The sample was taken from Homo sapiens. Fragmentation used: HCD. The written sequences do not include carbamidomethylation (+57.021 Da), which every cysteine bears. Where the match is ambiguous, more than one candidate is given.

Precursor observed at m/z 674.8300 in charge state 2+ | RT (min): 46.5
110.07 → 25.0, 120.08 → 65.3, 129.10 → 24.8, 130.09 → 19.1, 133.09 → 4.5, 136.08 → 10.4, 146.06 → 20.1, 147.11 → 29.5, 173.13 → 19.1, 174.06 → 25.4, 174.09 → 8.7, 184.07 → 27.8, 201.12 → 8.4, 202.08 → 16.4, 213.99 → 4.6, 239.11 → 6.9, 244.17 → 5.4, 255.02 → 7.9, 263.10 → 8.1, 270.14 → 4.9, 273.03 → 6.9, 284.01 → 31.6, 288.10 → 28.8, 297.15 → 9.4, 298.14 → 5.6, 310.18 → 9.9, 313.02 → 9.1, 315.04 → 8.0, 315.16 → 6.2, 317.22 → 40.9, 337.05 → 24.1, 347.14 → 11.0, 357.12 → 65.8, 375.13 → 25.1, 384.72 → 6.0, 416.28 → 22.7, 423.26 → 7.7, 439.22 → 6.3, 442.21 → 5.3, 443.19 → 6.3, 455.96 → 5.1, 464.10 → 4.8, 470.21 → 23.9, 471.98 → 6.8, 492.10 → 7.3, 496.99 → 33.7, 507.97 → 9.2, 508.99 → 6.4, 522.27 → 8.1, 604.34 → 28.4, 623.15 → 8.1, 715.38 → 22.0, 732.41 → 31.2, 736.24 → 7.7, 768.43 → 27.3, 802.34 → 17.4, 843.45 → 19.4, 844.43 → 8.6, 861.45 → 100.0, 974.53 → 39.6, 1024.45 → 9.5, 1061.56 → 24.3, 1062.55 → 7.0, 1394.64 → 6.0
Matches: {"(ac)-MNSLEQGMVGLK": "firm, 99%"}
Mods: acetylation on the N-terminus | Molecular formula: C56H97N15O19S2 | Theoretical neutral mass: 1347.6527 Da | Mass error: -5.3 ppm | Share of listed intensity explained: 63% | Bond coverage: 10 of 11 | From protein: YTH domain-containing family protein 1 (YTHDF1, Q9BYJ9) | Protein positions: 180-191 | Order not fixed by the main ion series: G10-L11
Annotated peaks: y1 147.11 | y3 317.22 | y4 416.28 | y6 604.34 | y7 732.41 | y8 861.45 | y9 974.53 | y10 1061.56 | b1 174.06 | b2 288.10 | b3 375.13 | b7 802.34 | y1-18 129.10 | y1-17 130.09 | y7-17 715.38 | y8-18 843.45 | y8-17 844.43 | b3-18 357.12 | b4-18 470.21 | a1 146.06 | a3 347.14 | internal SL-28 173.13 | internal NS-28 174.09 | internal NS-18 184.07 | internal SL 201.12 | internal NS 202.08 | internal NSL-18 297.15 | internal NSL 315.16